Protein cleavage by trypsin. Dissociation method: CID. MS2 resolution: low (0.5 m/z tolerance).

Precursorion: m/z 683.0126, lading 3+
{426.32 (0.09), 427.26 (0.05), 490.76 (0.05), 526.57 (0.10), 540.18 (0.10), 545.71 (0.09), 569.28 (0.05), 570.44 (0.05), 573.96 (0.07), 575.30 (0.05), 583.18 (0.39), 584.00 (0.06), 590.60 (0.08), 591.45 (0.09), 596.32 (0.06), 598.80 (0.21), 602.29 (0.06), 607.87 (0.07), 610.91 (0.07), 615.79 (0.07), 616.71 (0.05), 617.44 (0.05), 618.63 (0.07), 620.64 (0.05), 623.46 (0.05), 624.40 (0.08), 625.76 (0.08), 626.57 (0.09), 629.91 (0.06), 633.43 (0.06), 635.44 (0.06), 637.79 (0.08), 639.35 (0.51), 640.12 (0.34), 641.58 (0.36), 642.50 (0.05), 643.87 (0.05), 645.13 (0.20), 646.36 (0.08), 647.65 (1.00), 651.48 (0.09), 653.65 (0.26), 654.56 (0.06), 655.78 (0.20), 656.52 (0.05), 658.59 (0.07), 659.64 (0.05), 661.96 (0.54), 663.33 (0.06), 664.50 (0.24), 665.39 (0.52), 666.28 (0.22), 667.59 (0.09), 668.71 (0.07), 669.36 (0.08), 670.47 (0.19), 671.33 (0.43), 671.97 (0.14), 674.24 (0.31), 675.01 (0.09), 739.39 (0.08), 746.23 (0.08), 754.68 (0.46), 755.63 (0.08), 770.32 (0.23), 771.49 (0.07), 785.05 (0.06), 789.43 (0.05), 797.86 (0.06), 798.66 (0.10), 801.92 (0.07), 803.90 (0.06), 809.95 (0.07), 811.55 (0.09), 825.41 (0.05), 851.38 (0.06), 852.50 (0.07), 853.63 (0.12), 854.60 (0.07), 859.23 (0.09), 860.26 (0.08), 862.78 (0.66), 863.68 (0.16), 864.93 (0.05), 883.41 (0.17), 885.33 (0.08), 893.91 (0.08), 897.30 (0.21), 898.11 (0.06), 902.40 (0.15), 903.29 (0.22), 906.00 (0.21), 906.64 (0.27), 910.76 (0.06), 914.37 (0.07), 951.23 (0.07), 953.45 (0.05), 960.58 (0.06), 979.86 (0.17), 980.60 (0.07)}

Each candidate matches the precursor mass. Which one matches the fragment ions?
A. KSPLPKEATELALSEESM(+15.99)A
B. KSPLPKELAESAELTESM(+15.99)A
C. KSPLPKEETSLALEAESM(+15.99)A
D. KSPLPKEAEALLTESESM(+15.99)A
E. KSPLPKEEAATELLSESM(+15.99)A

KSPLPKEAEALLTESESM(+15.99)A, choice D.

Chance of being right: 99%
Annotation: 862.78: b16 2+, 639.35: b12 2+, 754.68: b14 2+, 583.18: b11 2+, 770.32: y7, 906.00: b17 2+, 883.41: y8, 979.86: b18 2+, 853.63: b16-H2O 2+, 540.18: y5, 811.55: y15 2+, 651.48: b6, 426.32: b4, 669.36: y6, 980.60: b9, 771.49: y7 iso1